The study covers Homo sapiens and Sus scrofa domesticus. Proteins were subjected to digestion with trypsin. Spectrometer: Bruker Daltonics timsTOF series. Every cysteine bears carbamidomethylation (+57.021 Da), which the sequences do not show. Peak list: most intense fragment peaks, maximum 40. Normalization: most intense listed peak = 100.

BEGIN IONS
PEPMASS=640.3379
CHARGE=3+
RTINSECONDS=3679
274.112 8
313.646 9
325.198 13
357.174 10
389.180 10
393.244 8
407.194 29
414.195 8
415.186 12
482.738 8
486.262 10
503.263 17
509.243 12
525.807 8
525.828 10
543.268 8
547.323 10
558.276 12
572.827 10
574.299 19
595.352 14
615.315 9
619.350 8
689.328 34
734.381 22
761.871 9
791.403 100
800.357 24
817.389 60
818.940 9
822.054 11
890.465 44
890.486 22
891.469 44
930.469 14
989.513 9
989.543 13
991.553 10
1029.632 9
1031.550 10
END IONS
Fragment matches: 791.403 -> y7 | 817.389 -> b7 | 891.469 -> y8 isotope | 890.465 -> y8 | 689.328 -> b6 | 407.194 -> y3 | 800.357 -> b7-NH3 | 734.381 -> y6 | 574.299 -> b5 | 503.263 -> b4 | 930.469 -> b8 | 989.543 -> y9 | 486.262 -> y9-H2O++ | 389.180 -> y3-H2O | 619.350 -> y5
Sequence: FQINADQLVVGDLVEMK, 99%
Modified residues: none; Monoisotopic mass: 1917.9870 Da; Error: +2.5 ppm; Matched intensity: 63%; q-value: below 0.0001